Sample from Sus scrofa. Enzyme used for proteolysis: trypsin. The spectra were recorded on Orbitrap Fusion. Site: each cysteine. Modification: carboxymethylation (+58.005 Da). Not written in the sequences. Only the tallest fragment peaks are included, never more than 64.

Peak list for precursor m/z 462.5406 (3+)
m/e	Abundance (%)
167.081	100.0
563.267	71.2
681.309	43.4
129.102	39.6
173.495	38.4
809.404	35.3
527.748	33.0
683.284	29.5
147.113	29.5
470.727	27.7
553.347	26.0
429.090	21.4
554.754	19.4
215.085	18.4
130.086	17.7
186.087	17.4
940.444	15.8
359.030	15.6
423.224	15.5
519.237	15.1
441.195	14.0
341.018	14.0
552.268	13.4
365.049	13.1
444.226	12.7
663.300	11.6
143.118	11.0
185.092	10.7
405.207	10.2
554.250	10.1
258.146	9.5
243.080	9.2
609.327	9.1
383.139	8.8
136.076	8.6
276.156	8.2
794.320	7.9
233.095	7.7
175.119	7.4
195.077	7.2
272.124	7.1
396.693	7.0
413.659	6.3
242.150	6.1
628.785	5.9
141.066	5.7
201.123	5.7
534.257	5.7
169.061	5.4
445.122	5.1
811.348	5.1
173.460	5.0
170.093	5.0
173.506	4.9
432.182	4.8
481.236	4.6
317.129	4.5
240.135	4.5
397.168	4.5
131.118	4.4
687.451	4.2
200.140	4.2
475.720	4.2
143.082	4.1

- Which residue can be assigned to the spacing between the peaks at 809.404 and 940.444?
  The match is methionine (M): gap 131.040, residue mass 131.040.

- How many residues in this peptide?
  Peptide length = 11 residues.

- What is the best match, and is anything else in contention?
  EMANMKEEFEK
P(correct): 99%
Lower-ranked matches: none close

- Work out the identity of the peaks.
  * 563.267 = y9(2+)
* 681.309 = y5
* 129.102 = y1-H2O
* 809.404 = y6
* 527.748 = y8(2+)
* 147.113 = y1
* 470.727 = y7(2+)
* 554.754 = y9-NH3(2+)
* 130.086 = y1-NH3
* 186.087 = AN internal
* 940.444 = y7
* 423.224 = y3
* 519.237 = y8-NH3(2+)
* 552.268 = y4
* 663.300 = y5-H2O
* 405.207 = y6(2+)
* 258.146 = y2-H2O
* 243.080 = b2-H2O
* 276.156 = y2
* 233.095 = a2
* 396.693 = y6-NH3(2+)
* 628.785 = y10(2+)
* 534.257 = y4-H2O
* 317.129 = MAN internal

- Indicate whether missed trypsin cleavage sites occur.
  Yes, 1: after K6.

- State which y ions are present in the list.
  y1, y2, y3, y4, y5, y6, y7, y8, y9 and y10.

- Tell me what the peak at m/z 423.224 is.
  The m/z 423.224 peak is y3, meaning the last 3 residues (FEK), charge 1+.

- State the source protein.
  Myosin-4 (MYH4, Q9TV62), residues 850 to 860; it is shared, with other genes numbering 5.